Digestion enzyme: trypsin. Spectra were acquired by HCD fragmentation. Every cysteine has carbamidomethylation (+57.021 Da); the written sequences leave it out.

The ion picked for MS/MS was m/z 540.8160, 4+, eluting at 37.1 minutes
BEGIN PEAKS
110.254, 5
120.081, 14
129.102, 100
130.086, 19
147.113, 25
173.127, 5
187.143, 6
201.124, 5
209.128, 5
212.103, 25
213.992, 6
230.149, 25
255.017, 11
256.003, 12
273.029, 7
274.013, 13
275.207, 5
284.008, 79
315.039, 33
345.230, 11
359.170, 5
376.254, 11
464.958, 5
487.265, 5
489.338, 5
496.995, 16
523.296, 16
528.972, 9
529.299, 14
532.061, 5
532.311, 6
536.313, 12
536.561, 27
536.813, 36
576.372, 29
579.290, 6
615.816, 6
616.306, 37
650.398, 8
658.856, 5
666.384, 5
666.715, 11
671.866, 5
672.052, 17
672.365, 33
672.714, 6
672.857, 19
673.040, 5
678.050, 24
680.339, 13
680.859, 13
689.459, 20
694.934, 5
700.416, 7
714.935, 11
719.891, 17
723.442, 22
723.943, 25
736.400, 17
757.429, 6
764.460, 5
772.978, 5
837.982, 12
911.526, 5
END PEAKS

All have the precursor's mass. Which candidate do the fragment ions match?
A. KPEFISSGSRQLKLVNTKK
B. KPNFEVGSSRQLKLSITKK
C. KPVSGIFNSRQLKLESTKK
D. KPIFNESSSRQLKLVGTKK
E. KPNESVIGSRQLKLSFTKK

KPNFEVGSSRQLKLSITKK (B).

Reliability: very strong
Peak assignments: immonium F 120.08, y1-H2O 129.10, y1-NH3 130.09, y1 147.11, b2-NH3 209.13, y2 275.21, y6++ 345.23, internal-PNF 359.17, y3 376.25, b4 487.27, y4 489.34, b14+++ 528.97, p-H2O++++ 536.31, p-NH3++++ 536.56, p-NH3++++ 13C 536.81, y5 576.37, b11++ 615.82, b5 616.31, b18+++ 672.05, b12++ 672.37, y18+++ 678.05, y6 689.46, y12++ 694.93, y13-NH3++ 714.94, y13++ 723.44, y13++ 13C 723.94, b13++ 736.40, y14-NH3++ 764.46, y14++ 772.98